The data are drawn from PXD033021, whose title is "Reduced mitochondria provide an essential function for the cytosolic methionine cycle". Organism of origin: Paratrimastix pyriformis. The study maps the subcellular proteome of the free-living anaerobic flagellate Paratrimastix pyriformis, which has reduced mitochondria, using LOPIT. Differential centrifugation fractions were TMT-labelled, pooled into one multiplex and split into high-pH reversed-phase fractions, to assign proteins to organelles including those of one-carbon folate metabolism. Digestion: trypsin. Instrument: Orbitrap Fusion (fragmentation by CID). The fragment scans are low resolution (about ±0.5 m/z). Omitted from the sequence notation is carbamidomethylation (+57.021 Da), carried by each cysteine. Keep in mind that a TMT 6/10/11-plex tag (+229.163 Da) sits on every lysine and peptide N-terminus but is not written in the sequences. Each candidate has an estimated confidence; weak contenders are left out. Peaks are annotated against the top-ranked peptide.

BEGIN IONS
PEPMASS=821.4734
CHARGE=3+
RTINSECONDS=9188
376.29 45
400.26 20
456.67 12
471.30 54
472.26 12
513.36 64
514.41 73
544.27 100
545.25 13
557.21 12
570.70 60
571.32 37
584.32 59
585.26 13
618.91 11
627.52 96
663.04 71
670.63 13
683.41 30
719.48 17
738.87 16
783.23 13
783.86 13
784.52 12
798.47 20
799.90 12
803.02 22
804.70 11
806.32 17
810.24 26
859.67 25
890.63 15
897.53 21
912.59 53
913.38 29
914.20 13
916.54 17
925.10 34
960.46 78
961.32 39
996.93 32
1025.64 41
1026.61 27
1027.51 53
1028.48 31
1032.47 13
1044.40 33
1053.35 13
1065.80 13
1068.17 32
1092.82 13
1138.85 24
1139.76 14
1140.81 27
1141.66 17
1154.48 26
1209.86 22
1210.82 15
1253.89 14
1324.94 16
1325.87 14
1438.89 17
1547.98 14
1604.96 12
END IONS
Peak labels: 376.29 [y(1)], 513.36 [y(2)], 584.32 [y(3)], 683.41 [y(4)], 798.47 [y(5)], 912.59 [y(6)], 1025.64 [y(7)], 1209.86 [y(9)], 783.23 [y(12)++], 897.53 [y(14)++], 996.93 [y(16)++], 1032.47 [y(17)++], 400.26 [b(2)], 471.30 [b(3)], 1027.51 [b(8)], 514.41 [b(8)++], 570.70 [b(9)++], 627.52 [b(10)++], 663.04 [b(11)++], 719.48 [b(12)++], 890.63 [b(15)++], 1044.40 [b(18)++], 472.26 [b(3) M+1], 585.26 [y(3) M+1], 1026.61 [y(7) M+1], 1028.48 [b(8) M+1], 1210.82 [y(9) M+1]
Possible identities:
#1 VAAPTNDEILAILNDVAHK (secure)
Precursor error: +1.5 ppm
Explained intensity: 55%
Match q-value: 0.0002
From protein: Replication factor C subunit 3 (PAPYR_2522, A0ABQ8URC9)
Location: 195-213